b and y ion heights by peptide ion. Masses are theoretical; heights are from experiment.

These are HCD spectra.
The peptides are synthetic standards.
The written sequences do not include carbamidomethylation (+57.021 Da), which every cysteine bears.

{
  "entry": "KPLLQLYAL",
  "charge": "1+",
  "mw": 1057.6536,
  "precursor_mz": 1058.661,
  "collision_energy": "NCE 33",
  "productMz": [203.139, 226.155, 339.239, 452.323, 580.382, 693.466, 856.529, 927.566],
  "abundance": [95, 145, 626, 642, 636, 1000, 1000, 496],
  "annotation": ["y2", "b2", "b3", "b4", "b5", "b6", "b7", "b8"]
}

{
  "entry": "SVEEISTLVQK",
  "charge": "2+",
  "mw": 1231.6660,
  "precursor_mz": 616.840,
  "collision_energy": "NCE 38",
  "productMz": [147.113, 187.108, 275.171, 316.150, 374.240, 445.193, 487.324, 558.277, 588.372, 675.404, 788.488, 917.530, 1046.573],
  "abundance": [164, 1000, 505, 343, 524, 186, 303, 29, 263, 964, 440, 217, 286],
  "annotation": ["y1", "b2", "y2", "b3", "y3", "b4", "y4", "b5", "y5", "y6", "y7", "y8", "y9"]
}

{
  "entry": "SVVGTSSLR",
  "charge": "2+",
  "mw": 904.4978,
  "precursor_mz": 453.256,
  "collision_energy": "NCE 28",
  "productMz": [175.119, 187.108, 282.161, 286.176, 288.203, 343.198, 360.206, 375.235, 444.245, 462.267, 563.315, 620.336, 719.405],
  "abundance": [23, 449, 12, 52, 4, 12, 62, 22, 15, 69, 123, 680, 1000],
  "annotation": ["y1", "b2", "y5 2+", "b3", "y2", "b4", "y7 2+", "y3", "b5", "y4", "y5", "y6", "y7"]
}

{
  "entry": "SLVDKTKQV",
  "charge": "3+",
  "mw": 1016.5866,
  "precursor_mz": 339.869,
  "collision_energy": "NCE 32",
  "productMz": [118.086, 201.123, 246.145, 302.195, 359.708, 374.240, 409.243, 475.287, 603.382, 718.409],
  "abundance": [483, 542, 408, 178, 430, 468, 132, 552, 415, 1000],
  "annotation": ["y1", "b2", "y2", "y5 2+", "y6 2+", "y3", "y7 2+", "y4", "y5", "y6"]
}

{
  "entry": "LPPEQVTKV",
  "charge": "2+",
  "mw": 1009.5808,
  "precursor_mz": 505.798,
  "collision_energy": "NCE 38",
  "productMz": [118.086, 211.144, 246.181, 347.229, 400.729, 446.297, 449.256, 565.298, 574.356, 664.366, 703.398, 765.414, 800.451, 897.504],
  "abundance": [100, 317, 271, 193, 264, 101, 675, 25, 153, 27, 113, 38, 1000, 209],
  "annotation": ["y1", "b2", "y2", "y3", "y7 2+", "y4", "y8 2+", "b5", "y5", "b6", "y6", "b7", "y7", "y8"]
}

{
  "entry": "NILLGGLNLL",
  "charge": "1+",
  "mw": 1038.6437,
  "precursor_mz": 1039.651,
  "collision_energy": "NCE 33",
  "productMz": [228.134, 245.186, 341.218, 454.302, 511.324, 568.345, 681.429, 908.556],
  "abundance": [1000, 81, 999, 258, 51, 405, 189, 41],
  "annotation": ["b2", "y2", "b3", "b4", "b5", "b6", "b7", "b9"]
}

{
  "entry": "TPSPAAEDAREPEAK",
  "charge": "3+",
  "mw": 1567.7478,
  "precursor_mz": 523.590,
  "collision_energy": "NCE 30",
  "productMz": [147.113, 199.108, 218.150, 286.140, 400.717, 444.245, 458.230, 522.751, 525.267, 558.270, 563.262, 573.288, 593.789, 642.315, 654.309, 676.310, 685.831, 734.357, 769.336, 800.426, 840.373, 915.453, 1044.496, 1115.533, 1186.570],
  "abundance": [71, 243, 237, 80, 463, 68, 21, 26, 6, 116, 21, 6, 197, 1000, 32, 61, 635, 98, 62, 50, 23, 31, 29, 39, 27],
  "annotation": ["y1", "b2", "y2", "b3", "y7 2+", "y4", "y8 2+", "y9 2+", "b6", "y10 2+", "b11 2+", "y5", "y11 2+", "y12 2+", "b7", "b13 2+", "y13 2+", "y14 2+", "b8", "y7", "b9", "y8", "y9", "y10", "y11"]
}